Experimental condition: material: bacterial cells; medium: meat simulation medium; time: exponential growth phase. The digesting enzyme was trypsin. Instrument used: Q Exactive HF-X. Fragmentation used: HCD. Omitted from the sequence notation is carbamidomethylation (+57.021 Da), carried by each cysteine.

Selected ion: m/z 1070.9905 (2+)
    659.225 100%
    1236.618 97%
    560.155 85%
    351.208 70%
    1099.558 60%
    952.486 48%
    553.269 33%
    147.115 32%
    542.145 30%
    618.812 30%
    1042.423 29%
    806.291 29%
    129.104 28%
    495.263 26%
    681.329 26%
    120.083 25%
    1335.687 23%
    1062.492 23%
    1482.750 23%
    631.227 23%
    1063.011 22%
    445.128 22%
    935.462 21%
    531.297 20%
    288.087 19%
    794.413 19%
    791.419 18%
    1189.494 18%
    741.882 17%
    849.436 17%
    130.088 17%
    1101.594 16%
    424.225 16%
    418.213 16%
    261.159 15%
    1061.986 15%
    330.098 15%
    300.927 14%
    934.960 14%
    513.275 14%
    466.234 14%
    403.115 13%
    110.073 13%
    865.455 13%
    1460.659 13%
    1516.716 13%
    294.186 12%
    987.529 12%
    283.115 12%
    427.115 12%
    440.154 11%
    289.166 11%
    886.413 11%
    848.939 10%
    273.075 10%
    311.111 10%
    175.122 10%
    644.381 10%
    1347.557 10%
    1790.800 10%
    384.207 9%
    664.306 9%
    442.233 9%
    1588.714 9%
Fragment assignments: [(147.115, "y1 +K"), (294.186, "y2 +F"), (351.208, "y3 +G"), (466.234, "y4 +D"), (553.269, "y5 +S"), (681.329, "y6 +Q"), (794.413, "y7 +I"), (865.455, "y8 +A"), (952.486, "y9 +S"), (1099.558, "y10 +F"), (1236.618, "y11 +H"), (618.812, "y11^2"), (1335.687, "y12 +V"), (1482.750, "y13 +F"), (741.882, "y13^2"), (791.419, "y14^2 +V"), (848.939, "y15^2 +D"), (934.960, "y17^2 +GD"), (273.075, "b2 +(+27.99)-ED"), (330.098, "b3 +G"), (445.128, "b4 +D"), (560.155, "b5 +D"), (659.225, "b6 +V"), (806.291, "b7 +F"), (1042.423, "b9 +VH"), (1189.494, "b10 +F"), (1347.557, "b12 +SA"), (1460.659, "b13 +I"), (1588.714, "b14 +Q"), (129.104, "y1-18"), (130.088, "y1-17"), (664.306, "y6-17"), (935.462, "y9-17"), (427.115, "b4-18"), (542.145, "b5-18"), (631.227, "a6"), (1061.986, "precursor-18^2"), (288.087, "int DGD"), (384.207, "int FVH"), (403.115, "int DGDD"), (110.073, "imm. H"), (120.083, "imm. F"), (849.436, "y15^2 iso1"), (1062.492, "precursor-18^2 iso1")]
Top hit: (+27.99)-EDGDDVFVHFSAIQSDGFK
Match confidence: fairly high, 90%
PTMs: formylation on the N-terminus
Chemical formula: C95H133N23O34
Calculated monoisotopic mass: 2139.9385 Da
Error: +13.0 ppm
Source protein: Cold-shock protein (cspC, A0A1D2KNC0)
Residues: 21-39
Organism: Brochothrix thermosphacta